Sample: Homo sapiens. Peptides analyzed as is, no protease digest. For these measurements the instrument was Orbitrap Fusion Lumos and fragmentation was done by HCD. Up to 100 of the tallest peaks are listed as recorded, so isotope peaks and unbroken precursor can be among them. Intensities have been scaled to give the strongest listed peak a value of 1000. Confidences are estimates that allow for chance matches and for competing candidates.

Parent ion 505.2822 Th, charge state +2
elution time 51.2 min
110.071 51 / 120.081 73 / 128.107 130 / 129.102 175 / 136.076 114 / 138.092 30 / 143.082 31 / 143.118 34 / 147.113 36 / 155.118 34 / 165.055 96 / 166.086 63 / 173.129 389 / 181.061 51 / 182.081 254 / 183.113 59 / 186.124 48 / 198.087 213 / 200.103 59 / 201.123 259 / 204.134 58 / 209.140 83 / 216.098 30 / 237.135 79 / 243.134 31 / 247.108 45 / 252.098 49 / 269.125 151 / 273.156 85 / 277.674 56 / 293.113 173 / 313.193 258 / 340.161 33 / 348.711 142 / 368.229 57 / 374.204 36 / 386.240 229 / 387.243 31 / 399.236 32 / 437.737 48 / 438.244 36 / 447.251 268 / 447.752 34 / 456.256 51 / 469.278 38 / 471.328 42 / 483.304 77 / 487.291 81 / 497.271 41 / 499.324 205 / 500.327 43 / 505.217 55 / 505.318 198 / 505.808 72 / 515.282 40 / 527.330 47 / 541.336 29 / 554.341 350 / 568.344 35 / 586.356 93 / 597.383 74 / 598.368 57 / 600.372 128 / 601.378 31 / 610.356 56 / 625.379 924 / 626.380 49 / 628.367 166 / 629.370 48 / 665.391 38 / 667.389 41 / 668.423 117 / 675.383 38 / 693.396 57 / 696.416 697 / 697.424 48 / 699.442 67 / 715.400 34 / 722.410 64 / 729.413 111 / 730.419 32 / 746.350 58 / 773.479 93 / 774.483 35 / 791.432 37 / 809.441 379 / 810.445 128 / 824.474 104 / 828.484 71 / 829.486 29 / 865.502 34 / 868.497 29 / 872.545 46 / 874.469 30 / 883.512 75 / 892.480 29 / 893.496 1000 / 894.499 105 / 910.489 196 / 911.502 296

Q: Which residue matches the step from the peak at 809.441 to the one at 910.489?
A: They sit 101.048 apart, and that matches threonine (T) (residue mass 101.048).

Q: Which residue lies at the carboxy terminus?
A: Y, tyrosine.

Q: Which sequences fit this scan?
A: VTSGKIIEY
Match probability: 99%

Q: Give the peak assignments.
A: 182.081: y1; 665.391: y5; 722.410: y6; 809.441: y7; 910.489: y8; 201.123: b2; 586.356: b6; 699.442: b7; 828.484: b8; 293.113: y2-H2O; 791.432: y7-H2O; 892.480: y8-H2O; 183.113: b2-H2O; 568.344: b6-H2O; 173.129: a2; 273.156: SGK internal; 374.204: TSGK internal; 386.240: SGKI internal; 136.076: imm Y; 387.243: SGKI internal iso1; 810.445: y7 iso1; 829.486: b8 iso1

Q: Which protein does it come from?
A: Host cell factor 1 (HCFC1, P51610), residues 1915 to 1923.

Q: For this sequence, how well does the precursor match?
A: Calc. m/z 505.2819, error +0.7 ppm.